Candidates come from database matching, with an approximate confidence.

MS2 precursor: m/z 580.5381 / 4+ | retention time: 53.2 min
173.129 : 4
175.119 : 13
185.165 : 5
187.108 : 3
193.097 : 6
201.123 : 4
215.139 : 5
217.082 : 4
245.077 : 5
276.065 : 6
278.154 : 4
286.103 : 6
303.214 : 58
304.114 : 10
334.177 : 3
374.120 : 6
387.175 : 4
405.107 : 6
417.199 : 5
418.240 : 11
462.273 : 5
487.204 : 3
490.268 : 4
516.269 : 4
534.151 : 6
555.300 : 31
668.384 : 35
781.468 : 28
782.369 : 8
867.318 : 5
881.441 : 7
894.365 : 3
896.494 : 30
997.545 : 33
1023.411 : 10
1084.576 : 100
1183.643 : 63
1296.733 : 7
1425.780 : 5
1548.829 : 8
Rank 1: GVLGYC[+57.0215]DEEIVSTDIIHDKR
P(correct): 0.99
Not ruled out: none
Mods: carbamidomethylation on C6
Formula: C99H159N27O35S
Cleavages seen: 13 of 19
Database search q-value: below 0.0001
Measured neutral mass: 2318.123 Da
Order not shown by the fragments: G1-Y5, C6-E8
Fragment ions:
173.129 : 4 unassigned
175.119 : 13 y1
185.165 : 5 unassigned
187.108 : 3 VS internal
193.097 : 6 unassigned
201.123 : 4 unassigned
215.139 : 5 unassigned
217.082 : 4 TD internal
245.077 : 5 DE internal
276.065 : 6 C[+57.0215]D internal
278.154 : 4 y4²⁺
286.103 : 6 STD-H2O internal
303.214 : 58 y2
304.114 : 10 STD internal
334.177 : 3 LGY internal
374.120 : 6 DEE internal
387.175 : 4 unassigned
405.107 : 6 C[+57.0215]DE internal
417.199 : 5 STDI internal
418.240 : 11 y3
462.273 : 5 a5
487.204 : 3 DEEI internal
490.268 : 4 b5
516.269 : 4 unassigned
534.151 : 6 C[+57.0215]DEE internal
555.300 : 31 y4
668.384 : 35 y5
781.468 : 28 y6
782.369 : 8 unassigned
867.318 : 5 unassigned
881.441 : 7 unassigned
894.365 : 3 b8
896.494 : 30 y7
997.545 : 33 y8
1023.411 : 10 b9
1084.576 : 100 y9
1183.643 : 63 y10
1296.733 : 7 y11
1425.780 : 5 y12
1548.829 : 8 unassigned

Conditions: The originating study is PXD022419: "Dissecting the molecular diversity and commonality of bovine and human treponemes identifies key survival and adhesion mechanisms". Sample conditions: organism: Treponema phagedenis; material: cell pellet. For digestion, trypsin was used. Note that the instrument was Q Exactive.